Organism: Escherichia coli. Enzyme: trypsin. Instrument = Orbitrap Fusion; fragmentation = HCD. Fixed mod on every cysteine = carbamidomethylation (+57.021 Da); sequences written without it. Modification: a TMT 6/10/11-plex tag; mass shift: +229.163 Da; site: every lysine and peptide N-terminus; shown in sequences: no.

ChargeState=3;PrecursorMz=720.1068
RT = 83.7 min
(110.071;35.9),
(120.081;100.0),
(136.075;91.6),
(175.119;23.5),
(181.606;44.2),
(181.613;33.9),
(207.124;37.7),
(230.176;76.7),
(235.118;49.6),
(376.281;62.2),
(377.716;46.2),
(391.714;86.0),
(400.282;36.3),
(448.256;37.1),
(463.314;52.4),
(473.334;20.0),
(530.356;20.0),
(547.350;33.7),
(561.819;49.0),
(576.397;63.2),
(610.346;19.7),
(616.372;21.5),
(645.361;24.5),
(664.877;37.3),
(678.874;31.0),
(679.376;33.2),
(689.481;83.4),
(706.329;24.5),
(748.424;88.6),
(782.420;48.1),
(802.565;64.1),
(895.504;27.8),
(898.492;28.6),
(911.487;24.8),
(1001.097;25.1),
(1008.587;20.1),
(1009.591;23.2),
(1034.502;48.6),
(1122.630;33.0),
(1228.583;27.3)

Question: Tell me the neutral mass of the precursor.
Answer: That works out to 2157.299 Da: (m/z − 1.00728) × 3.

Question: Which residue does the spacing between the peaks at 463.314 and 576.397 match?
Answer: Gap of 113.083 observed, consistent with residue mass 113.084 for leucine or isoleucine (L/I).

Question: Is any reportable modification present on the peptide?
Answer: No, none.

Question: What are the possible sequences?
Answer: WQTHLINPHIILSK
Probability correct: 0.99
Alternatives: nothing close

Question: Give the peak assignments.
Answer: 376.281 y1 +K; 463.314 y2 +S; 576.397 y3 +L; 689.481 y4 +I; 802.565 y5 +I; 645.361 b3 +WQT; 782.420 b4 +H; 391.714 b4++; 895.504 b5 +L; 448.256 b5++; 1008.587 b6 +I; 1122.630 b7 +N; 561.819 b7++; 610.346 b8++ +P; 678.874 b9++ +H; 207.124 PH-CO internal; 235.118 PH internal; 110.071 imm. H; 679.376 b9++ 13C; 1009.591 b6 13C

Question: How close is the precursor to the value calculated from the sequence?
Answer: That is an error of +7.3 ppm, since the calculated m/z is 720.1016.

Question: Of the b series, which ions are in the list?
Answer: b3, b4, b5, b6, b7, b8 and b9.

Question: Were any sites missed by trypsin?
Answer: None.

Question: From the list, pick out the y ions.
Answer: y1, y2, y3, y4 and y5.